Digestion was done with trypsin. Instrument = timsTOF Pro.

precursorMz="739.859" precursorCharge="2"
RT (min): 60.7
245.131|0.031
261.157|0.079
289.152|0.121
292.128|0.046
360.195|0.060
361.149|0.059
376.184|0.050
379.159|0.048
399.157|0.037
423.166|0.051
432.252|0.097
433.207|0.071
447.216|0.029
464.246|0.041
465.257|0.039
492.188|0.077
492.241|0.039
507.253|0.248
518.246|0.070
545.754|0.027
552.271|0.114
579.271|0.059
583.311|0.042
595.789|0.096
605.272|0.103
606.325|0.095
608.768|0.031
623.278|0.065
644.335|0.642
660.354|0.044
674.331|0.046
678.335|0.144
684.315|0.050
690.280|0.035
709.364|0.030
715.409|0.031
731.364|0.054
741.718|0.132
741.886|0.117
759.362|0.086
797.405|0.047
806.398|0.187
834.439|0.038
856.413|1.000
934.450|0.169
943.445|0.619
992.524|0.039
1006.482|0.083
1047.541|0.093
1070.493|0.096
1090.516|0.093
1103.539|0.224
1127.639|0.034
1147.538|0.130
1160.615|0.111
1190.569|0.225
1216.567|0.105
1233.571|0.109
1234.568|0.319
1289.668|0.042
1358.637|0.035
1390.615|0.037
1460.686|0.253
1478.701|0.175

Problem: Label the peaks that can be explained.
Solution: y_4 432.252; y_6 644.335; y_7 759.362; y_8 856.413; y_9 943.445; y_10 1090.516; y_10++ 545.754; y_11 1147.538; y_12 1234.568; y_13++ 674.331; b_2 245.131; b_6 623.278; y_12-H2O 1216.567; b_5-H2O 518.246; b_6-H2O 605.272; int. SGF 292.128; int. SGFS 379.159

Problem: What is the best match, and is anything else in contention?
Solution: MLSGFSPDPDSLGR
Match probability: 90%

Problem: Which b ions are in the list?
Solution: b2 and b6.

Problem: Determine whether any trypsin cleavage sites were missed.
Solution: No missed sites.

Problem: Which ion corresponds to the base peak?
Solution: The signal at m/z 856.413 corresponds to y_8, namely the last 8 residues (PDPDSLGR), charge 1+.

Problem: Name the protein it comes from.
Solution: NTR domain-containing protein (A0A8K9XWR7, Oncorhynchus mykiss), residues 1630 to 1643 (not unique: other genes encoding it, 32).